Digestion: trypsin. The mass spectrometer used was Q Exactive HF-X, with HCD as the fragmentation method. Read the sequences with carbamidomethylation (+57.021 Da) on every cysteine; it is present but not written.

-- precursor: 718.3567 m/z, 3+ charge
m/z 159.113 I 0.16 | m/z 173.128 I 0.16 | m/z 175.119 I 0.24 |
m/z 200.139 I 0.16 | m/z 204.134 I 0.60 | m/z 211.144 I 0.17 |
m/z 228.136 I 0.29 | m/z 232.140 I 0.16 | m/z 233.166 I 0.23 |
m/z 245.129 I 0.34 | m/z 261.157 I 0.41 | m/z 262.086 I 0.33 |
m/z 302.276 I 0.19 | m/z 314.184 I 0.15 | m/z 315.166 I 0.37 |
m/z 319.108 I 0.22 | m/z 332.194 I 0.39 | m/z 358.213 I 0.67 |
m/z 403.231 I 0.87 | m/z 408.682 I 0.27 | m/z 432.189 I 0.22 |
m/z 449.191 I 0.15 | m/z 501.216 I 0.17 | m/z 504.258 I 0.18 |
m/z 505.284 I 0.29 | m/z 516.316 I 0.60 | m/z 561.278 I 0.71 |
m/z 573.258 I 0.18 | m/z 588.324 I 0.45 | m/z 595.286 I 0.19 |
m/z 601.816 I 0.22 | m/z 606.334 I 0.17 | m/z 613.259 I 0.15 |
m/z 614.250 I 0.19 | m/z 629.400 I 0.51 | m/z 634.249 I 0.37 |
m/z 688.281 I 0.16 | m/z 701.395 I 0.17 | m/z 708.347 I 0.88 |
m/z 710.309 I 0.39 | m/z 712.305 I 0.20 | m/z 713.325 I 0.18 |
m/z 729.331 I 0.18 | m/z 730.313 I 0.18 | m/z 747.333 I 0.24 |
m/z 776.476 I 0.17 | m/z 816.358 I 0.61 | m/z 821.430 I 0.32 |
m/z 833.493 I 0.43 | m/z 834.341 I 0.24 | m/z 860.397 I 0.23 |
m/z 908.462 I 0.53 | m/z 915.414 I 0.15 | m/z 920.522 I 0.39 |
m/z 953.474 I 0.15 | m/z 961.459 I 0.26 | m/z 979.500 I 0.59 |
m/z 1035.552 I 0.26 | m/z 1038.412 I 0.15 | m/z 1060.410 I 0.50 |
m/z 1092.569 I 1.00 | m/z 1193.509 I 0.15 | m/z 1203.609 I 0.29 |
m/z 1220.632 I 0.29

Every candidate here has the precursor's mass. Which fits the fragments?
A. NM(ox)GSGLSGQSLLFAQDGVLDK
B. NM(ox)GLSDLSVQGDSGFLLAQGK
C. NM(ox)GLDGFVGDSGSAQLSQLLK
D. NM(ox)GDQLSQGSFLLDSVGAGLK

The answer is B. Compare the matched b and y ions: 2 for A, 16 for B, 3 for C and 3 for D.

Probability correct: 99%
Peak identities:
- 200.139: int. VQ-28
- 204.134: y2
- 228.136: int. VQ
- 262.086: b2
- 314.184: y3-18
- 315.166: y3-17
- 319.108: b3
- 332.194: y3
- 403.231: y4
- 432.189: b4
- 501.216: b5-18
- 516.316: y5
- 601.816: y12-18^2+
- 629.400: y6
- 634.249: b6
- 729.331: b7-18
- 730.313: b7-17
- 747.333: b7
- 776.476: y7
- 816.358: b8-18
- 833.493: y8
- 915.414: b9-18
- 920.522: y9
- 1035.552: y10
- 1092.569: y11
- 1203.609: y12-17
- 1220.632: y12